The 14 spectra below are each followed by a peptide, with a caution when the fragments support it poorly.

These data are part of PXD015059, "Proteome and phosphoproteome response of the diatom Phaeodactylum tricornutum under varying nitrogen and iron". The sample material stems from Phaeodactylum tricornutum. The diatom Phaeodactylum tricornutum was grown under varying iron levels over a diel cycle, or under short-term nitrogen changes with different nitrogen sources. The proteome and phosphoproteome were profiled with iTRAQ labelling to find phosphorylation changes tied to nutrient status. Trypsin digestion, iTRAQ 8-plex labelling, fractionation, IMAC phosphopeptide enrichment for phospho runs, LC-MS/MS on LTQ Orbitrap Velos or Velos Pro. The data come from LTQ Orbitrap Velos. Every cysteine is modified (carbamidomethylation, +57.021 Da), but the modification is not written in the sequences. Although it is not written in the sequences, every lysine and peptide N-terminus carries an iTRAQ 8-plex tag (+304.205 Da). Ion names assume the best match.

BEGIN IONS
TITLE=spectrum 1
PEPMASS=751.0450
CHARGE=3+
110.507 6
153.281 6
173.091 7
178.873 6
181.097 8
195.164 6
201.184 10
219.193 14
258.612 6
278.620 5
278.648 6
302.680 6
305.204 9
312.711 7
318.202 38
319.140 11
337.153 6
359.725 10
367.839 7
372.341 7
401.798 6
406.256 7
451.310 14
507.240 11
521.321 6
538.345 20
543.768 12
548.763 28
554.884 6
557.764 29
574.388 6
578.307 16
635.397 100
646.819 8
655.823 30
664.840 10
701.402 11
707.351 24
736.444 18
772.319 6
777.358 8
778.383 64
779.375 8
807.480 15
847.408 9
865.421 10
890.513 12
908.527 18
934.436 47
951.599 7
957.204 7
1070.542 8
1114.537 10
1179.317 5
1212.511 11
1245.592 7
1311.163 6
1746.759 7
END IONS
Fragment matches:
173.09	int TA
305.20	tag ion
318.20	y3++
359.73	y4-H2O++
406.26	b1+
451.31	y1+
521.32	y2-NH3+
538.35	y2+
578.31	b3+
635.40	y3+
707.35	b4+
736.44	y4+
778.38	b5+
779.38	b5+ isotope
807.48	y5+
847.41	b6-H2O+
890.51	y6-H2O+
908.53	y6+
934.44	b7-H3PO4+
Candidate: TGDEASS[Phospho]PTLTATPSK (prob. 0.95)
PTMs: phosphorylation on S7; Precursor error: -4.9 ppm; Share of listed intensity explained: 55%

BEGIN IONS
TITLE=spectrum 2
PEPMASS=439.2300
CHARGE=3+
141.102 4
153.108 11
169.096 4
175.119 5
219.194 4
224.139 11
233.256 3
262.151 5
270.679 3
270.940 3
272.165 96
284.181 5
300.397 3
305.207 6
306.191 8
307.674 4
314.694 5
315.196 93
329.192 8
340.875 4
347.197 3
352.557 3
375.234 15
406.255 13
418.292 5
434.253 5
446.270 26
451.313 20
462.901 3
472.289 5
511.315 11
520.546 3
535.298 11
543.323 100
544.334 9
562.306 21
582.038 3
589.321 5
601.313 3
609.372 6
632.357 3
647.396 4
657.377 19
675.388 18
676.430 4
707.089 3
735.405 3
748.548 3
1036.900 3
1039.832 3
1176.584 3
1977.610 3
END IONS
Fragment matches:
141.10	int PA-CO
169.10	int PA
175.12	y1+
262.15	y2+
272.17	y5++
305.21	tag ion
375.23	y3+
406.26	b1+
446.27	y4+
543.32	y5+
544.33	y5+ isotope
562.31	b3-H3PO4+
675.39	b4-H3PO4+
Candidate: TSS[Phospho]LPAISR (prob. 0.50); or TS[Phospho]SLPAISR (prob. 0.40)
Positional isomers that this scan does not fully resolve.

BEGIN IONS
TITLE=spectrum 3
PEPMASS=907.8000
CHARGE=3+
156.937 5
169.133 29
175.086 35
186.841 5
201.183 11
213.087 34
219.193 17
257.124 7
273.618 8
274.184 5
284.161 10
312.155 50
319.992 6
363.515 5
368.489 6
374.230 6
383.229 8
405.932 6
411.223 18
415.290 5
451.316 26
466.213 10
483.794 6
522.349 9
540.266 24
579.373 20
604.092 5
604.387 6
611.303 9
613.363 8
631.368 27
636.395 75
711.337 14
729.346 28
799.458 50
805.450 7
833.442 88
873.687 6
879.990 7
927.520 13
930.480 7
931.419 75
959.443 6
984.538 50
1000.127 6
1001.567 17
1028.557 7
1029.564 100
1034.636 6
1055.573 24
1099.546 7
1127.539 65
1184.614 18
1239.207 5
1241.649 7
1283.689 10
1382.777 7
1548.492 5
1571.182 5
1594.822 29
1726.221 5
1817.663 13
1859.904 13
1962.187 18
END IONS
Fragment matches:
213.09	int PD
257.12	int AGQ
312.16	int VPD
411.22	int VPDV
451.32	y1+
522.35	y2+
540.27	int PDVVE
579.37	y3+
611.30	int PDVVEA
631.37	b4-H3PO4+
636.40	y4+
711.34	b4-H2O+
729.35	b4+
799.46	y5+
833.44	b5-H3PO4+
927.52	y6+
931.42	b5+
984.54	y7+
1029.56	b7-H3PO4+
1055.57	y8+
1099.55	a7+
1127.54	b7+
1184.61	y9+
1241.65	b9-H3PO4+
1283.69	y10+
1594.82	y13+
Candidate: S[Phospho]GSIW[Oxidation]PVPDVVEAGQYGGAK (prob. 0.99)
PTMs: phosphorylation on S1 and oxidation on W5; Precursor error: +4.0 ppm; Share of listed intensity explained: 72%

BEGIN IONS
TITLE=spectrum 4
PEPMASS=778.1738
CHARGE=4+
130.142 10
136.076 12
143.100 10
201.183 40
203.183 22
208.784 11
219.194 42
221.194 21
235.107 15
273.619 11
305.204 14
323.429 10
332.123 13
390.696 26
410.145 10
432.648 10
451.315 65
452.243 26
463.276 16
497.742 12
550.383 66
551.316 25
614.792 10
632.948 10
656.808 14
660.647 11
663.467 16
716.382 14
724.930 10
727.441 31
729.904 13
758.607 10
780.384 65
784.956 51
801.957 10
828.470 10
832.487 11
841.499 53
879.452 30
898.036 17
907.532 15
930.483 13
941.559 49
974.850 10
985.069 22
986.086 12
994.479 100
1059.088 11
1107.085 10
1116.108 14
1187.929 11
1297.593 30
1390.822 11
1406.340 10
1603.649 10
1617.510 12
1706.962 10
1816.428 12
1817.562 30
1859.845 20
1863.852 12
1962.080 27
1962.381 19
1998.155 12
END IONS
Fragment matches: -
Candidate: unidentified

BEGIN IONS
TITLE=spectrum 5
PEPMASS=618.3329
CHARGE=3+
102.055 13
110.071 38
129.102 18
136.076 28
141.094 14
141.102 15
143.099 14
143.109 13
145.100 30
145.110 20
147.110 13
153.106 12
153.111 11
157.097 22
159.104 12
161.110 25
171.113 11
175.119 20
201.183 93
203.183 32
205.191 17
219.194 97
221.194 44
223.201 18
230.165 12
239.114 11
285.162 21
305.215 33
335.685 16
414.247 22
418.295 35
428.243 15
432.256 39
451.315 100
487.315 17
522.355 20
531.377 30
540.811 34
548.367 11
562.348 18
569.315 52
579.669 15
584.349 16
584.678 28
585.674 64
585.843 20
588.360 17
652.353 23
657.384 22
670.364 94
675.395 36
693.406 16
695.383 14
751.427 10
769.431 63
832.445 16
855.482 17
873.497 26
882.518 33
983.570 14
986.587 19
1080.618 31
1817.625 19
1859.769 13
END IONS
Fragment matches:
110.07	H immonium
171.11	int GI
175.12	y1+
239.11	int TH
285.16	y5++
305.22	tag ion
335.69	y6++
414.25	y4-H2O+
432.26	y4+
487.32	b2-H3PO4+
540.81	y10++
569.32	y5+
585.67	prec-H3PO4+++
588.36	b3-H3PO4+
652.35	y6-H2O+
670.36	y6+
675.40	b4-H3PO4+
751.43	y7-H2O+
769.43	y7+
873.50	b6-H3PO4+
882.52	y8+
983.57	y9+
986.59	b7-H3PO4+
1080.62	y10+
Candidate: S[Phospho]LTSPTLVTHGISR (prob. 0.65); or SLTS[Phospho]PTLVTHGISR (prob. 0.20); or SLT[Phospho]SPTLVTHGISR (prob. 0.10)
Positional isomers that this scan does not fully resolve.

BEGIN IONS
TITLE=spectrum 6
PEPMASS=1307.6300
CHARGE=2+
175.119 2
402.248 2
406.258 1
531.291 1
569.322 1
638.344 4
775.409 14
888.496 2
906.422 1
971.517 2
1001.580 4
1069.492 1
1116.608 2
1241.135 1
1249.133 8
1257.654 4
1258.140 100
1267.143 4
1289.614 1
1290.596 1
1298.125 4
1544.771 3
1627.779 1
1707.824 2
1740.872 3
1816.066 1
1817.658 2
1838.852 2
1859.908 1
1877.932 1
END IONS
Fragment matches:
175.12	y1+
402.25	y3+
406.26	b1+
531.29	y4+
569.32	b2+
638.34	b3-H3PO4+
775.41	y6+
888.50	y7+
906.42	b5+
971.52	b6-H3PO4+
1001.58	y8+
1069.49	b6+
1116.61	y9+
1258.14	prec-H3PO4++
1298.13	prec-H2O++
1544.77	y13+
1627.78	b12-H3PO4+
1707.82	y14+
1740.87	b13-H3PO4+
1838.85	b13+
1859.91	y16-H2O+
1877.93	y16+
Candidate: TYS[Phospho]GLYGNQEDLLPFELNR with an M+1 precursor (prob. 0.99)
PTMs: phosphorylation on S3; Share of listed intensity explained: 88%

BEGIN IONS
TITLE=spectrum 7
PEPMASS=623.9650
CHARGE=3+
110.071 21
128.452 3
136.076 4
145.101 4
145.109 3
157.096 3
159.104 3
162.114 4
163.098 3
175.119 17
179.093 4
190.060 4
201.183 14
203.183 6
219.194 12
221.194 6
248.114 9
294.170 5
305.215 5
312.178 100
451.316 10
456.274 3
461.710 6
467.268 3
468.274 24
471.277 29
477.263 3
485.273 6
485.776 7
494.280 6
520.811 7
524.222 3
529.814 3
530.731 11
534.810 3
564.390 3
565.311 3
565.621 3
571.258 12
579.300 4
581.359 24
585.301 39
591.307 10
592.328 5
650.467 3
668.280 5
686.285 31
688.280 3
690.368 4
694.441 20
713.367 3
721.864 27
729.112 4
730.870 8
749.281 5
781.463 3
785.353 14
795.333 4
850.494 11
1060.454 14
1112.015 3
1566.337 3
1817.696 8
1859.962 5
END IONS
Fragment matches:
110.07	H immonium
136.08	Y immonium
175.12	y1+
294.17	y2-H2O+
305.22	tag ion
312.18	y2+
461.71	y8++
468.27	b1+
494.28	b6-H3PO4++
571.26	y5+
581.36	b2+
591.31	prec-H3PO4+++
668.28	y6-H2O+
686.29	y6+
694.44	b3+
730.87	b11-H3PO4++
785.35	y7+
850.49	b5-H3PO4+
Candidate: YILSS[Phospho]HVDGSDHR (prob. 0.90); or YILS[Phospho]SHVDGSDHR (prob. 0.10)
Positional isomers that this scan does not fully resolve.
PTMs: phosphorylation on S5; Precursor error: +0.4 ppm; Share of listed intensity explained: 51%

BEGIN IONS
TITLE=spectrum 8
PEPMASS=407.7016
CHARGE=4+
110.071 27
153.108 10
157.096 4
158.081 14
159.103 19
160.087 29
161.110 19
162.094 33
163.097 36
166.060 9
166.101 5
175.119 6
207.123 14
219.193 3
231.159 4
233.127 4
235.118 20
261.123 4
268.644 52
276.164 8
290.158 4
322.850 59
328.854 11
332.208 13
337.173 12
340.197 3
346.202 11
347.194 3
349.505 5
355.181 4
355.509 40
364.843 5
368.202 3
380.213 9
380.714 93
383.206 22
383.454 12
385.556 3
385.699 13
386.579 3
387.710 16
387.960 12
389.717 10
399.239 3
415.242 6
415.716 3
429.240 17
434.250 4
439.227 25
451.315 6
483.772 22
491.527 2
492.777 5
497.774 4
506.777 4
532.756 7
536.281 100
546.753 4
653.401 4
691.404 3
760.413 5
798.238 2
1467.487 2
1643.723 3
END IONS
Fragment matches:
110.07	H immonium
175.12	y1+
207.12	int PH-CO
231.16	b1++
233.13	int PY-CO
235.12	int PH
261.12	int PY
268.64	y4++
276.16	y2+
337.17	y5++
346.20	b3++
364.84	b6+++
380.71	b4-H3PO4++
383.21	prec-H3PO4++++
383.45	prec-H3PO4++++ isotope
385.70	y6++
429.24	b5-H3PO4++
439.23	y3+
497.77	b6-H3PO4++
536.28	y4+
546.75	b6++
691.40	b3+
760.41	b4-H3PO4+
Candidate: RTES[Phospho]PHPYTR (prob. 0.99)
PTMs: phosphorylation on S4; Precursor error: -3.0 ppm; Share of listed intensity explained: 51%

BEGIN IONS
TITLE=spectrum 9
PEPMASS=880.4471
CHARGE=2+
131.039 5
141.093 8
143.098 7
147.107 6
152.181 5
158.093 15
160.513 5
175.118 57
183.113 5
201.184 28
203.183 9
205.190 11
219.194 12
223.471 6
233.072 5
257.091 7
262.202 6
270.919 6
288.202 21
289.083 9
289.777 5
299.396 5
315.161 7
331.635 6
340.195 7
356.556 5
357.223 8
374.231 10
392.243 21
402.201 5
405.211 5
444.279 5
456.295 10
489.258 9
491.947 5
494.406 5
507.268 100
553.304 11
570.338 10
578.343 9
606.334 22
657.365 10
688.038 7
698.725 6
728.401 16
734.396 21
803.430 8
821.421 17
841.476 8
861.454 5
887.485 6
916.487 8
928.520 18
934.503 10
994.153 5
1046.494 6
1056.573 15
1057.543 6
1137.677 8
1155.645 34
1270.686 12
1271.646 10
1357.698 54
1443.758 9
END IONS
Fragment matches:
158.09	y1-NH3+
175.12	y1+
288.20	y2+
315.16	int VQS
357.22	y3-H3PO4+
392.24	b1+
456.30	y4-H3PO4+
489.26	b2-H2O+
507.27	b2+
570.34	y5-H3PO4+
578.34	a3+
606.33	b3+
657.37	y6-H3PO4+
728.40	y7-H3PO4+
734.40	b4+
821.42	b5+
841.48	y8-H3PO4+
916.49	b6-H2O+
928.52	y9-H3PO4+
934.50	b6+
1056.57	y10-H3PO4+
1155.65	y11-H3PO4+
1270.69	y12-H3PO4+
Candidate: SDVQSLASNVS[Phospho]LR (prob. 0.99)
PTMs: phosphorylation on S11; Precursor error: -1.3 ppm; Share of listed intensity explained: 57%

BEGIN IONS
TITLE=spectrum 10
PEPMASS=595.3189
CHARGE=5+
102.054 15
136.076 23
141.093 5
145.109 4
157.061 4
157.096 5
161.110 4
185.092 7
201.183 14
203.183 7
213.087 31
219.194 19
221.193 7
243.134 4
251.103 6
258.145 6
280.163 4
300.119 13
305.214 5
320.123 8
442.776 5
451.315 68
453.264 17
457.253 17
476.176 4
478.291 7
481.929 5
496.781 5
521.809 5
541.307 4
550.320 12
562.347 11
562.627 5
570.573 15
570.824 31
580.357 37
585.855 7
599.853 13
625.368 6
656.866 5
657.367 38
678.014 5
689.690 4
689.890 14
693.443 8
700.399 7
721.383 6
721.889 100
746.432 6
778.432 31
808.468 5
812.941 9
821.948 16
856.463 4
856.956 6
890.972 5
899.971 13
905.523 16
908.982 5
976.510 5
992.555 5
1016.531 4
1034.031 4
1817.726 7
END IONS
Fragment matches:
102.05	E immonium
136.08	Y immonium
157.10	int GV
185.09	int SP
213.09	int PD
243.13	int EL
251.10	int SY
300.12	int SPD
305.21	tag ion
442.78	b2++
451.32	y1+
453.26	y5++
478.29	b3++
496.78	y6++
521.81	b4++
550.32	b5++
562.35	y2-H2O+
580.36	y2+
599.85	b6++
657.37	b7++
693.44	y3+
721.89	b8++
778.43	b9++
808.47	y4+
812.94	b10-H2O++
821.95	b10++
856.46	b11-H2O++
856.96	b11-NH3++
899.97	b12-H2O++
905.52	y5+
908.98	b12++
992.56	y6+
1034.03	b14++
Candidate: M[Oxidation]KASGVDELSSSYSPDLEK with an M+1 precursor (prob. 0.99)
PTMs: oxidation on M1; Share of listed intensity explained: 69%

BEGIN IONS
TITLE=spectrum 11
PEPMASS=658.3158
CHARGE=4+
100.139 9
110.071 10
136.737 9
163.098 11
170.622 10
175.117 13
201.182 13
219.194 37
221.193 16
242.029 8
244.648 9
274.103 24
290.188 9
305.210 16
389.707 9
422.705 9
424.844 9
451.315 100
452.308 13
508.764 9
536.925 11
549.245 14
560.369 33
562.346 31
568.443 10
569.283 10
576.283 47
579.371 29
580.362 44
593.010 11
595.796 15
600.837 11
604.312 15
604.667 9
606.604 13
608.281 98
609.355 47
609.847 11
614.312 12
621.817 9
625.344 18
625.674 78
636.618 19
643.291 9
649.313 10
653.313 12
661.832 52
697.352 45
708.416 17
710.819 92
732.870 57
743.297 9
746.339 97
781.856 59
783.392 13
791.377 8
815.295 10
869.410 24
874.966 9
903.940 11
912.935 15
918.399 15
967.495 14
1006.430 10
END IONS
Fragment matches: -
Candidate: unidentified

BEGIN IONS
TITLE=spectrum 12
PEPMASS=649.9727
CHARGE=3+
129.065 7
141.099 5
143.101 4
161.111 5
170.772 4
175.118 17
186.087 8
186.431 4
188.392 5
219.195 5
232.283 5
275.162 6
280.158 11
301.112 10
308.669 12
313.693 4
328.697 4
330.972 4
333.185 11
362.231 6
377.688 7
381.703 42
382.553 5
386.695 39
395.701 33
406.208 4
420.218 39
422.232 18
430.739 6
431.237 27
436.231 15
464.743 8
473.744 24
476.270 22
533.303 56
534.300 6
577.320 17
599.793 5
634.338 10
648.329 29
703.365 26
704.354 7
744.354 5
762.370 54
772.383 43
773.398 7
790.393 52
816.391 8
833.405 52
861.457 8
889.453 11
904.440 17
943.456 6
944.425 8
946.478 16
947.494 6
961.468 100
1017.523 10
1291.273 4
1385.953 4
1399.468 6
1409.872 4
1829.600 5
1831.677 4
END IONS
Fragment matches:
129.07	int GA
175.12	y1+
186.09	int AN
301.11	int AND
333.19	y3+
362.23	b1+
420.22	y4+
476.27	b2+
533.30	y5+
534.30	y5+ isotope
577.32	b3+
634.34	b4+
648.33	y6+
703.37	b5-H3PO4+
744.35	y7-H2O+
762.37	y7+
790.39	b6-H3PO4+
816.39	y8-NH3+
833.41	y8+
889.45	b7-H3PO4+
904.44	y9+
943.46	y10-H2O+
944.43	y10-NH3+
946.48	b8-H3PO4+
947.49	b8-H3PO4+ isotope
961.47	y10+
1017.52	b9-H3PO4+
Candidate: GNTGS[Phospho]SVGAANDLSSAR (prob. 0.65); or GNTGSS[Phospho]VGAANDLSSAR (prob. 0.30)
Positional isomers that this scan does not fully resolve.

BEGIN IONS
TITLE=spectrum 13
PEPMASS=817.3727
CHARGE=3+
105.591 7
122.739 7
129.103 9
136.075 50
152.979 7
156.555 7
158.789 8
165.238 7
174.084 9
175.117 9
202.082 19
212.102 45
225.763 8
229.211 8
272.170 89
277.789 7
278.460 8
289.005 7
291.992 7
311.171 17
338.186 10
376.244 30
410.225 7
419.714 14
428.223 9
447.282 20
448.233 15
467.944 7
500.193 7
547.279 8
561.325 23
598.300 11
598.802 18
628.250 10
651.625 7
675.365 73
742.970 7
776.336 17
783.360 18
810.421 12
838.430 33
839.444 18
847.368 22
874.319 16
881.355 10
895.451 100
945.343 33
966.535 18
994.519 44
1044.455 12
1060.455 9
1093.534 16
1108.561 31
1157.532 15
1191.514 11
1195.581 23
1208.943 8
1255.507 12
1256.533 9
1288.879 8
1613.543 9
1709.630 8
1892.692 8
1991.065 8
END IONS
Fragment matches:
136.08	Y immonium
174.08	int NS-CO
175.12	y1+
202.08	int NS
212.10	int PN
272.17	y2+
311.17	int PNV
376.24	b1+
428.22	y4-H3PO4+
447.28	b2+
561.33	b3+
628.25	y11++
675.37	b4+
776.34	y7-H3PO4+
838.43	b5+
839.44	b5+ isotope
847.37	y8-H3PO4+
874.32	y7+
881.36	y8-CH4SO+
895.45	b6+
945.34	y8+
966.54	a7+
994.52	b7+
1060.46	y10-H3PO4+
1108.56	b8+
1157.53	y11-H3PO4+
1191.51	y11-CH4SO+
1195.58	b9+
1255.51	y11+
Candidate: AANNYGVNSPNVASNM[Oxidation]SS[Phospho]PR (prob. 0.85); or AANNYGVNSPNVASNM[Oxidation]S[Phospho]SPR (prob. 0.15)
Positional isomers that this scan does not fully resolve.
PTMs: oxidation on M16 and phosphorylation on S18; Precursor error: -1.5 ppm; Share of listed intensity explained: 72%

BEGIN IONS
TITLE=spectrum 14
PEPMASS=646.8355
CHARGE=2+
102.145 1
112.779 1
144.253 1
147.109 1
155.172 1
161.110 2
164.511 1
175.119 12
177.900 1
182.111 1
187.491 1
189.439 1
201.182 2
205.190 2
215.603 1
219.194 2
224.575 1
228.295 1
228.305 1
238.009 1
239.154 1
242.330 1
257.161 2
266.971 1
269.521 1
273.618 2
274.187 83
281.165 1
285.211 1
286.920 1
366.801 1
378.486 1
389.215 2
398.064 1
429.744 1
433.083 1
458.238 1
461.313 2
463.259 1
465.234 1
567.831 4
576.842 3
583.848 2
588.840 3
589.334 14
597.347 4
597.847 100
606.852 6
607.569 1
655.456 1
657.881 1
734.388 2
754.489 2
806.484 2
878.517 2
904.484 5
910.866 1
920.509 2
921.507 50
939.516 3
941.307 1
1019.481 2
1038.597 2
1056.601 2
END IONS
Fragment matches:
175.12	y1+
257.16	y2-NH3+
274.19	y2+
389.22	y3+
458.24	y4-H3PO4+
461.31	b1+
597.85	prec-H3PO4++
734.39	y6-H3PO4+
806.48	b4-H3PO4+
921.51	b5-H3PO4+
1019.48	b5+
Candidate: RLYS[Phospho]DVR (prob. 0.99)
PTMs: phosphorylation on S4; Precursor error: -2.2 ppm; Share of listed intensity explained: 71%